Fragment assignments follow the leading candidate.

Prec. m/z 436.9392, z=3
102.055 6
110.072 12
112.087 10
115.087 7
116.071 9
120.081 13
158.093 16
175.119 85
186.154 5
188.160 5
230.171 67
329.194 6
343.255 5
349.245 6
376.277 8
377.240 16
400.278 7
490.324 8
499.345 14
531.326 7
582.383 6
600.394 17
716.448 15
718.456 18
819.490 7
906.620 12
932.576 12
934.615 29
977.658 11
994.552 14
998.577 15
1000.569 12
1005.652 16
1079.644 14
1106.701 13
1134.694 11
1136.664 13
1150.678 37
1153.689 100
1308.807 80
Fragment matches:
175.12  y_1
819.49  y_5
932.58  y_6
377.24  b_1
490.32  b_2
934.62  b_4
1005.65  b_5
1134.69  b_6
158.09  y_1-NH3
349.25  a_1
906.62  a_4
977.66  a_5
1106.70  a_6
1308.81  precursor
102.06  imm. E
112.09  imm. R-NH3
120.08  imm. F
230.17  whole tag
Matches:
1) [TMT6plex]-FLSK[TMT6plex]AER [high]
Mods: a TMT 6/10/11-plex tag on the N-terminus and a TMT 6/10/11-plex tag on K4 | Calculated mass: 1307.7967 Da | Error: -0.7 ppm | Cleavages seen: 5 of 6 | Protein: Probable ATP-dependent RNA helicase DDX23 (DDX23, Q9BUQ8) | Species: Homo sapiens | Order taken from the database: S3-K4

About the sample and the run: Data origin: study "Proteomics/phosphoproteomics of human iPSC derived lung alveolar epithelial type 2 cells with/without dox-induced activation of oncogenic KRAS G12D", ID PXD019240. Organism of origin: Homo sapiens. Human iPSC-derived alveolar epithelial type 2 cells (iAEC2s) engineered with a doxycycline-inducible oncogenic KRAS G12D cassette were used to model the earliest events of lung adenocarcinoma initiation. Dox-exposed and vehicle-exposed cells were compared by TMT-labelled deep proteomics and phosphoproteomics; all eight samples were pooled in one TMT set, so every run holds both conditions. Experimental condition: strain: iPSC line with NKX2-1 GFP and SFTPC tdTomato reporters; material: iPSC-derived alveolar epithelial type 2 cells; genotype: doxycycline-inducible KRAS G12D in AAVS1; extract: whole proteome; tmt mix: doxycycline vs vehicle. Proteins were cut into peptides with trypsin. The instrument in this experiment was Q Exactive HF-X. Fragments with a clear isotope pattern were recalculated as singly charged ions.